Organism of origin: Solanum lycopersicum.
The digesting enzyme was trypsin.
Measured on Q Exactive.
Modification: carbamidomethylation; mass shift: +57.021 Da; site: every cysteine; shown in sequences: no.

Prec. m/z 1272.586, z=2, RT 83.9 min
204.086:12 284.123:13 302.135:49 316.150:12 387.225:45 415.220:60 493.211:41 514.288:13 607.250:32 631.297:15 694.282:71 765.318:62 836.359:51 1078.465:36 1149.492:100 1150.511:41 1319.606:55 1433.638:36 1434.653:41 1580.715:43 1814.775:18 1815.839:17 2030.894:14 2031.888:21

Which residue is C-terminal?
K (lysine).

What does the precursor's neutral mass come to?
Take the m/z, subtract 1.00728, multiply what remains by 2, and you get 2543.157 Da.

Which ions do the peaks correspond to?
1149.492 y11, 694.282 y6, 765.318 y7, 415.220 b4, 1319.606 y13, 836.359 y8, 302.135 b3, 387.225 a4, 1580.715 y15, 1434.653 y14 isotope, 493.211 y4, 1433.638 y14, 1078.465 y10, 607.250 y5, 2031.888 y19 isotope, 2030.894 y19, 514.288 b5, 284.123 b3-H2O, 316.150 y3-NH3

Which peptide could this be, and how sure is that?
  VSDIVSESFFNGIANQAASNCEGK (almost certain, 99%)

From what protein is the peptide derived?
Chitin-binding type-1 domain-containing protein (LOC101243897, A0A3Q7GW82), residues 85 to 108.

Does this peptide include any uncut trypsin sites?
Missed cleavages: none.

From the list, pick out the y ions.
y4, y5, y6, y7, y8, y10, y11, y13, y14, y15 and y19.

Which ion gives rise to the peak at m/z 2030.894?
m/z 2030.894 is labelled y19, which refers to the last 19 residues (SESFFNGIANQAASNCEGK), charge 1+.